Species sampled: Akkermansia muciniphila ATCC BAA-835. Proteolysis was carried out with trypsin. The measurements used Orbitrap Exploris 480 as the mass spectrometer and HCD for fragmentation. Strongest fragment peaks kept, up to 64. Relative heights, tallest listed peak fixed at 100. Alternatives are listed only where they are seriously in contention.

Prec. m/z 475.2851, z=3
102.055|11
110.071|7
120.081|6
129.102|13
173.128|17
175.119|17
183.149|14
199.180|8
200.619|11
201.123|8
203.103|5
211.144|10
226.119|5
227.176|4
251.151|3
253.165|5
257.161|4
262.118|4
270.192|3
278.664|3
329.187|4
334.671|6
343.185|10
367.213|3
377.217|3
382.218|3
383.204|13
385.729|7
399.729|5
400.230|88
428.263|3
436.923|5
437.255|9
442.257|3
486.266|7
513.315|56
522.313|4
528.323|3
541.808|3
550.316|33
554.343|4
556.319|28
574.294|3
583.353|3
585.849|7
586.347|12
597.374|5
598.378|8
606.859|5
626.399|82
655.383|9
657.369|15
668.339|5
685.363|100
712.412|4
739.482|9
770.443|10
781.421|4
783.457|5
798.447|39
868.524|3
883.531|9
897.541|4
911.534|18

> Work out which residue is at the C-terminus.
It is arginine (R).

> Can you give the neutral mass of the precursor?
From (m/z − 1.00728) × 3 we get 1422.833 Da.

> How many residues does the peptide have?
A total of 12 residues.

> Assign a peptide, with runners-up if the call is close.
LRTGQEIILPQR
Posterior probability: 0.99
Alternatives: none

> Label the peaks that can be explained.
102.055 imm(E), 175.119 y1+, 183.149 internal-LP-CO, 199.180 internal-II-CO, 200.619 y3++, 211.144 internal-LP, 226.119 internal-PQ, 227.176 internal-II, 253.165 b2-NH3+, 257.161 y4++, 270.192 b2+, 278.664 b5++, 334.671 b6-NH3++, 343.185 b6++, 382.218 y3-H2O+, 383.204 y3-NH3+, 399.729 b7++, 400.230 y3+, 428.263 b4+, 513.315 y4+, 528.323 a5+, 556.319 b5+, 626.399 y5+, 657.369 a6+, 668.339 b6-NH3+, 685.363 b6+, 739.482 y6+, 781.421 b7-NH3+, 798.447 b7+, 868.524 y7+, 883.531 a8+, 911.534 b8+

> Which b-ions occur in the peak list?
b2, b4, b5, b6, b7 and b8.

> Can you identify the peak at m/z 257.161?
Peak m/z 257.161 -> y4++: the last 4 residues (LPQR), charge 2+.